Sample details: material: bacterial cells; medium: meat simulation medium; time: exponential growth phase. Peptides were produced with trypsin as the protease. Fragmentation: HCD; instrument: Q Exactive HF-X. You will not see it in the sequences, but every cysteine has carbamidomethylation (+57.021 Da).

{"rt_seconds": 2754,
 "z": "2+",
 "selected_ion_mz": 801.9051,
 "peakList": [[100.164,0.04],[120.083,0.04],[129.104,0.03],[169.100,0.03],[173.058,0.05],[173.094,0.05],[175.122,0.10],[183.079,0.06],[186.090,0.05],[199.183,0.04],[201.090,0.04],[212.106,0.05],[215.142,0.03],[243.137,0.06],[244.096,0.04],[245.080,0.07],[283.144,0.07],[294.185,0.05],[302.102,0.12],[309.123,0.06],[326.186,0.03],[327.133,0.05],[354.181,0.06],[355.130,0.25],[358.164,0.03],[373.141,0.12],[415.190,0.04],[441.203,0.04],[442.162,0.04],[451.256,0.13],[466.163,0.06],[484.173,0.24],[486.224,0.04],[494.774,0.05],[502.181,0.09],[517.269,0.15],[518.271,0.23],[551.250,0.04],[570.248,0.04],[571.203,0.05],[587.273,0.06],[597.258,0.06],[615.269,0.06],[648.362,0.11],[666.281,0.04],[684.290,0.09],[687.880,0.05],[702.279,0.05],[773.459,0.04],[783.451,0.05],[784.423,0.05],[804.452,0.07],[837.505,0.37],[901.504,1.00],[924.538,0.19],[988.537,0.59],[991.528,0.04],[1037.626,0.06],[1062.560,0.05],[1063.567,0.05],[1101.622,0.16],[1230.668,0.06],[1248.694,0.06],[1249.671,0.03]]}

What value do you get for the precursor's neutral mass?
It comes to 1601.796 Da, via (m/z − 1.00728) × 2.

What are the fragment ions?
y1 (175.122), y5 (648.362), y7 (804.452), y8 (901.504), y8^2+ (451.256), y9 (988.537), y9^2+ (494.774), y10 (1101.622), y11 (1230.668), b2 (201.090), b4 (373.141), b5 (502.181), b6 (615.269), y8-CH4SO (837.505), y9-CH4SO (924.538), y10-CH4SO (1037.626), b2-H2O (183.079), b4-H2O (355.130), b5-H2O (484.173), b6-H2O (597.258), b7-H2O (684.290), a2 (173.094), a6 (587.273), int GD (173.058), int EL-CO (215.142), int EL (243.137), int AGD (244.096), int DE (245.080), int GDE (302.102), int DEL (358.164), int GDEL (415.190)

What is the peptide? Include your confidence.
EAGDELSPGVNM[+15.9949]LVR
ID confidence: firm, 99%
Alternatives: nothing close

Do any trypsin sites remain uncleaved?
It has none.